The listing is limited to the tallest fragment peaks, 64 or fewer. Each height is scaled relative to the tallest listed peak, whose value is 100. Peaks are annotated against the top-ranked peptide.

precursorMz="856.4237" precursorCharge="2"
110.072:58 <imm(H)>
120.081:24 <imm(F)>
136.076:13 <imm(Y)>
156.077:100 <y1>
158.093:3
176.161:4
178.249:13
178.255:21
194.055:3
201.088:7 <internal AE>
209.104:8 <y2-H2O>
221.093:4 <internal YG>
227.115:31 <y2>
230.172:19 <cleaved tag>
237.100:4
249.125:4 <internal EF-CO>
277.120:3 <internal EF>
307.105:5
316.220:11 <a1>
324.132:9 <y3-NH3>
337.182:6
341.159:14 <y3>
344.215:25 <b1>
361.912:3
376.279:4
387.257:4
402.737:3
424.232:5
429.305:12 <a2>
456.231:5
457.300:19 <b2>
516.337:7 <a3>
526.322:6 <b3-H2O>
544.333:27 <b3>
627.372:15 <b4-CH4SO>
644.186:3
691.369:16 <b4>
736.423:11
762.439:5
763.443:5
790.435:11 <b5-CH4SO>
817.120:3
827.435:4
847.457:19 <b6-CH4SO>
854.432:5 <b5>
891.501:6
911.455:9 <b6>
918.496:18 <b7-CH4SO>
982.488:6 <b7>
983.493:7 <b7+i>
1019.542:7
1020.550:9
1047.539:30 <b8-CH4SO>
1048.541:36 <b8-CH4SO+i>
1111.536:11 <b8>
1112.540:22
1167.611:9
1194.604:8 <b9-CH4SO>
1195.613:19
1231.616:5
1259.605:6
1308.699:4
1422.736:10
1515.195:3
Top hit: [TMT6plex]-NLSM[Oxidation]YGAEFLNAH
Confidence in the match: very strong, 99%
Formula: C73[13C]4H115N18[15N]O23S
Mass error: +5.3 ppm
Cleavages seen: 11 of 12
Species: Desulfitobacterium hafniense
Peptide ends: one end was not made by the enzyme
Order not shown by the fragments: F9-L10

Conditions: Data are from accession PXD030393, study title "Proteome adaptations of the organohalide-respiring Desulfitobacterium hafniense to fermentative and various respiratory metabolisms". The sample was obtained from Desulfitobacterium hafniense DCB-2. Desulfitobacterium hafniense strain DCB-2 was grown in six conditions (pyruvate fermentation and five respiratory combinations of electron donors: pyruvate, lactate, H2; and acceptors: fumarate, the organohalide 3-chloro-4-hydroxyphenylacetate) to identify proteins linked to each energy metabolism. Triplicate cultures (18 samples) were split over two TMT10plex sets with a pooled bridge channel, each set fractionated into 12 OFF-Gel fractions. Sample conditions: strain: DCB-2; material: cells; extract: OFF-Gel peptide fraction; fraction: 05. The digestion used trypsin. These are HCD spectra acquired on Orbitrap Fusion Lumos.